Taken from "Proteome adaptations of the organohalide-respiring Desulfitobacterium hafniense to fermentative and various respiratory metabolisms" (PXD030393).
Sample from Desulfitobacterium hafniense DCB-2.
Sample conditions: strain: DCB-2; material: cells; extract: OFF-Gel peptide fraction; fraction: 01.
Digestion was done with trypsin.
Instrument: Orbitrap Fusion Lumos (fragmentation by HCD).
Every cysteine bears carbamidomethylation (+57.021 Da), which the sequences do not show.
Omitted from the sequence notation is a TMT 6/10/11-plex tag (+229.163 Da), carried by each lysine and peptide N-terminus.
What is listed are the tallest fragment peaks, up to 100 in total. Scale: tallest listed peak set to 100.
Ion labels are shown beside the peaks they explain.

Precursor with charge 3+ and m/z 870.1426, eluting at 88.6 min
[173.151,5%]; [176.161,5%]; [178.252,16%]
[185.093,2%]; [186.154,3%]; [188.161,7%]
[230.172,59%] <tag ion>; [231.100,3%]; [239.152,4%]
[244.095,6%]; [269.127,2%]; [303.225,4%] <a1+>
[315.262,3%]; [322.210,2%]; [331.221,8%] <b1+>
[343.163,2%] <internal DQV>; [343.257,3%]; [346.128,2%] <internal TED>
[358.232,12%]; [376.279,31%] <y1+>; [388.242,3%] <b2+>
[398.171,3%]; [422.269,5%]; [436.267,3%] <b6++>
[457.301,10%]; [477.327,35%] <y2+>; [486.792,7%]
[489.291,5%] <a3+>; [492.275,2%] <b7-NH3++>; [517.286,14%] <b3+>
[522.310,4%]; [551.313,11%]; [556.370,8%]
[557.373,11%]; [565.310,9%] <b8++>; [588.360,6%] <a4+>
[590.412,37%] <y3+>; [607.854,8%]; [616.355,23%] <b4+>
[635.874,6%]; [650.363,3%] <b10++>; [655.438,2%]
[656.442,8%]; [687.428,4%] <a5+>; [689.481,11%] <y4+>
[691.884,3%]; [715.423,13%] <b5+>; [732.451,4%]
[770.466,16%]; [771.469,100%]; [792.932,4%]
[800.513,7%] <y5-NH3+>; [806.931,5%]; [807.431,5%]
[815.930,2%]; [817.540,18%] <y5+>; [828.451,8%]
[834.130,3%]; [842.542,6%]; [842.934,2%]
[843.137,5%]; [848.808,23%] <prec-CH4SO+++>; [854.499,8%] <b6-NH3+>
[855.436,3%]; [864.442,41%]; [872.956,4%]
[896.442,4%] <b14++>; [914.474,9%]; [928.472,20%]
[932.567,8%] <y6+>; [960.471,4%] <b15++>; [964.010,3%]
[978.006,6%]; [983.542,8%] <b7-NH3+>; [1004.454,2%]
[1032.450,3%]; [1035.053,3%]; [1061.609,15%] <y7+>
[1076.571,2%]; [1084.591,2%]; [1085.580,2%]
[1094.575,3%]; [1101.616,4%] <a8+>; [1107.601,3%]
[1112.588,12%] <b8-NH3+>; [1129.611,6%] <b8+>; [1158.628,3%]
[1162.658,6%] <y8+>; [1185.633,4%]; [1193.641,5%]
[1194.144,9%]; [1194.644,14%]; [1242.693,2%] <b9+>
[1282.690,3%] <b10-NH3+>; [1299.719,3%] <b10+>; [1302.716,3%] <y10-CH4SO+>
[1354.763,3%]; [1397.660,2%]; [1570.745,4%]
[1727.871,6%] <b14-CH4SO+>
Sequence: TGEVVREELGM[+15.9949]TEDQVLTK 0.99
PTMs: oxidation on M11 | Precursor error: +8.8 ppm | Explained intensity: 47% | Bonds covered: 17 of 18 | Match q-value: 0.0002 | Source protein: Electron transfer flavoprotein alpha/beta-subunit (Dhaf_2775, B8FX80) | Organism: Desulfitobacterium hafniense | Observed mass: 2607.406 Da | Residues whose order the peaks leave open: none